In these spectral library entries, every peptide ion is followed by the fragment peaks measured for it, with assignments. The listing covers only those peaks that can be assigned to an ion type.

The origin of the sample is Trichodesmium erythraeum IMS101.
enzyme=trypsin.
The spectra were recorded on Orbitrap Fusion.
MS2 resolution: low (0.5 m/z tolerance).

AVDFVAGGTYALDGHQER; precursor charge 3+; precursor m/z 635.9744
136.07 18 immonium Y
143.03 74 a2
171.09 35 b2
175.07 16 y1
286.08 55 b3
304.09 13 y2
405.13 31 a4
415.15 11 b4-H2O or y3-NH3
432.12 35 y3
463.13 13 y8²⁺
545.15 12 y9²⁺
569.24 10 y4
626.23 100 y5
627.20 40 y5 iso1
652.17 12 y12²⁺
688.23 25 y13²⁺
741.26 87 y6
742.18 30 y6 iso1
854.30 75 y7
855.33 38 y7 iso1
925.32 71 y8
926.36 54 y8 iso1
1088.44 38 y9
1189.45 10 y10
1303.48 26 y12
1304.48 18 y12 iso1
1374.53 21 y13
1375.47 22 y13 iso1
Estimated confidence: 99%

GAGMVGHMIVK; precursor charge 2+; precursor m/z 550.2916
147.06 55 y1
186.00 71 b3
228.08 30 y2-H2O
246.09 22 y2
359.14 32 y3
392.16 21 y7²⁺
472.20 22 y4-H2O
486.16 26 y9²⁺
490.38 47 y4
582.22 22 a7
610.21 35 b7
684.29 100 y6
685.31 31 y6 iso1
741.24 55 b8
783.37 78 y7
854.32 32 b9
971.44 28 y9
972.52 19 y9 iso1
Estimated confidence: 99%